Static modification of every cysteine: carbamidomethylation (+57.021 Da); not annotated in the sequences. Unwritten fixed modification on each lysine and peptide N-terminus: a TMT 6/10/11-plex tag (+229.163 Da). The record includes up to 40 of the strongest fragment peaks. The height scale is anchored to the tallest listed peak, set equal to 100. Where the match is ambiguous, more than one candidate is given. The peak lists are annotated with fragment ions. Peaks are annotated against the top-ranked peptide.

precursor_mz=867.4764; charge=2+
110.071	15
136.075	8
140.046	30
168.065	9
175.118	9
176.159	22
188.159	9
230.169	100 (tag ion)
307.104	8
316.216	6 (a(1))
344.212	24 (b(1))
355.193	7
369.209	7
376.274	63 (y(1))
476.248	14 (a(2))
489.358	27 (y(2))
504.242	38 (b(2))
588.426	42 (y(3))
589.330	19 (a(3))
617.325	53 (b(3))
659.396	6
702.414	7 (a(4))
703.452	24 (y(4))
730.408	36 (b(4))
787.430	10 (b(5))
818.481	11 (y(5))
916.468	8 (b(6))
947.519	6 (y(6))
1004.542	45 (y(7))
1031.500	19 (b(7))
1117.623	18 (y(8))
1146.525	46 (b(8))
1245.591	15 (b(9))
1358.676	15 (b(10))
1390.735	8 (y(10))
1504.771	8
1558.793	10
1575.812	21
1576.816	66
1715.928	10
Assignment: NCLIGEDDVLK
Est. probability: 99%
Next best: none found
Elemental formula: C69[13C]8H130N16[15N]2O24S
Monoisotopic mass: 1732.9435 Da
Explained intensity: 73%
Bonds covered: 10 of 10
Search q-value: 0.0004
Source protein: Protein kinase domain-containing protein (NEMVEDRAFT_v1g239047, A7RL37)
Organism: Nematostella vectensis
Order taken from the database: none

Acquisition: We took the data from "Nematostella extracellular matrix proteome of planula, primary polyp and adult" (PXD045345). Sample species: Nematostella vectensis. Sample conditions: material: decellularized mesoglea (extracellular matrix). Digestion: trypsin. Run on Q Exactive.